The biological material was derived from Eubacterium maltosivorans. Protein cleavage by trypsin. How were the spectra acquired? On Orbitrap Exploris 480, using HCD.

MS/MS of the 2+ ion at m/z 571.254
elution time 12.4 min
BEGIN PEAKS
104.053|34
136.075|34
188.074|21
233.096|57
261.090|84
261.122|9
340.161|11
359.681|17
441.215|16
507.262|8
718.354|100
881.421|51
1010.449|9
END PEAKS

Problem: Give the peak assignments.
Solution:
ion	m/z
y4	507.262
y6 +PN	718.354
y6^2	359.681
y7 +Y	881.421
y7^2	441.215
y8 +E	1010.449
b2 +ME	261.090
a2	233.096
internal YP	261.122
internal PNQ	340.161
Imm-M	104.053
Imm-Y	136.075

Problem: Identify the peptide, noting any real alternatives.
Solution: MEYPNQMTK - 0.99

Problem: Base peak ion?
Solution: mz=718.354; ion=y6; description=the last 6 residues (PNQMTK), charge 1+

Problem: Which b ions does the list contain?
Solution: b2.

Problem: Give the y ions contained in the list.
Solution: y4, y6, y7 and y8.